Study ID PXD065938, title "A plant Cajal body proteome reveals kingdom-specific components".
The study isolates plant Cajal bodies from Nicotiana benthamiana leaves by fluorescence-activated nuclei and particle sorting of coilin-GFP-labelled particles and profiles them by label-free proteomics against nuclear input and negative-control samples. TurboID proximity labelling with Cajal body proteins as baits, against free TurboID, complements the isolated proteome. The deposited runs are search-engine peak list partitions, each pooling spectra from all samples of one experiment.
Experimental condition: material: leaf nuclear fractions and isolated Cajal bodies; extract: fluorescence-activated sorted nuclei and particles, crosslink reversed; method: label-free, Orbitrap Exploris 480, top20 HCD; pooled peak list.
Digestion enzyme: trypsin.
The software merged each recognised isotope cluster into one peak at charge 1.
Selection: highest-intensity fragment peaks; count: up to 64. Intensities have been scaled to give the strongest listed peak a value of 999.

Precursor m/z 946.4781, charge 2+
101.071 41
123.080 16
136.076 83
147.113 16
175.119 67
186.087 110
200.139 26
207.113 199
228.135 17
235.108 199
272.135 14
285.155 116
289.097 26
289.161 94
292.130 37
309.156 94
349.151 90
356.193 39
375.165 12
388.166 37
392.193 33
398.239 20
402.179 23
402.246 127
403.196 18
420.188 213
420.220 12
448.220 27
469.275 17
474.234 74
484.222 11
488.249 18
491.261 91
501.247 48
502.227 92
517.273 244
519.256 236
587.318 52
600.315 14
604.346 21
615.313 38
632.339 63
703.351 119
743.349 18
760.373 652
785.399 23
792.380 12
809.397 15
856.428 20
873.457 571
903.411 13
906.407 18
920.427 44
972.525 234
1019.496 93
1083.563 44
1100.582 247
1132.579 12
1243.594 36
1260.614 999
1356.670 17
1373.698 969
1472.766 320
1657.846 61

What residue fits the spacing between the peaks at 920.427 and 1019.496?
A residue mass of 99.068, that of valine (V), matches the observed gap of 99.069.

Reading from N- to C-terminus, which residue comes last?
Arginine, R.

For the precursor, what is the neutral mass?
(m/z − 1.00728) × 2 = 1890.942 Da.

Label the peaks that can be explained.
175.119 -> y1+; 289.161 -> y2+; 402.246 -> y3+; 517.273 -> y4+; 703.351 -> y5+; 760.373 -> y6+; 873.457 -> y7+; 972.525 -> y8+; 1100.582 -> y9+; 1260.614 -> y10+; 1373.698 -> y11+; 1472.766 -> y12+; 1657.846 -> y14+; 235.108 -> b2+; 292.130 -> b3+; 420.188 -> b4+; 519.256 -> b5+; 632.339 -> b6+; 920.427 -> b8+; 1019.496 -> b9+; 1132.579 -> b10+; 272.135 -> y2-NH3+; 743.349 -> y6-NH3+; 856.428 -> y7-NH3+; 1083.563 -> y9-NH3+; 1243.594 -> y10-NH3+; 1356.670 -> y11-NH3+; 402.179 -> b4-H2O+; 501.247 -> b5-H2O+; 502.227 -> b5-NH3+; 615.313 -> b6-NH3+; 207.113 -> a2+; 392.193 -> a4+; 491.261 -> a5+; 604.346 -> a6+; 186.087 -> internal-GQ; 200.139 -> internal-QV-CO; 228.135 -> internal-QV; 285.155 -> internal-GQV; 289.097 -> internal-C[+57.0215]Q; 349.151 -> internal-YGQ; 388.166 -> internal-C[+57.0215]QV; 398.239 -> internal-GQVI; 448.220 -> internal-YGQV; 101.071 -> imm. Q; 136.076 -> imm. Y

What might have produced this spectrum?
AYGQVIC[+57.0215]QVLGWDINR (confidence 0.99)

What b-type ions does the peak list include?
b2, b3, b4, b5, b6, b8, b9 and b10.